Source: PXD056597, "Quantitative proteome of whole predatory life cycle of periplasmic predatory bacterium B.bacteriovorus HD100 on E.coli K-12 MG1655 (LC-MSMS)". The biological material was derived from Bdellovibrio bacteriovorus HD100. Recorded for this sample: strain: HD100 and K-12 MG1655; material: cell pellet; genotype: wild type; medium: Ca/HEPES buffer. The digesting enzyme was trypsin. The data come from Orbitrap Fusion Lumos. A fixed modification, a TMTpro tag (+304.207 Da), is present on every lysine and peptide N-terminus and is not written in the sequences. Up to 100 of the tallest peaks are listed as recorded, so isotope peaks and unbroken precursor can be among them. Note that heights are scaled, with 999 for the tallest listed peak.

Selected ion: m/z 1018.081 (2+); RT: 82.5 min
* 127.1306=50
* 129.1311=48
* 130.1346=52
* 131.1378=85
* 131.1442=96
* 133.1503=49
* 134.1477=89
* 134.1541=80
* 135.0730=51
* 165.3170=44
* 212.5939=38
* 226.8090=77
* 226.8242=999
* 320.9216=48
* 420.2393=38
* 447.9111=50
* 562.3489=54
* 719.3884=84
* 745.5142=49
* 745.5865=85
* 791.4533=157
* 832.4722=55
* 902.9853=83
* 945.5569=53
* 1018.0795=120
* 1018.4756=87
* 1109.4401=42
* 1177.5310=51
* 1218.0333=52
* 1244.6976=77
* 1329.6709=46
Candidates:
1. DGIELLGLEPENK - 0.90
Modifications: only the fixed ones
Chemical formula: C78[13C]14H153N17[15N]4O29
Matched intensity: 40%
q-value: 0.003
Source protein: Secreted protein (Bd3572, Q6MHH2)
Residues: 297-309
Taxon: Bdellovibrio bacteriovorus
Order taken from the database: G2-E4, G7-E9, P10-K13
What each peak is:
127.1306 reporter
129.1311 reporter
130.1346 reporter
131.1378 reporter
131.1442 reporter
133.1503 reporter
134.1477 reporter
134.1541 reporter
420.2393 b1
562.3489 a3
719.3884 b4
791.4533 y4
832.4722 b5
945.5569 b6
1018.0795 precursor^2+
1244.6976 b9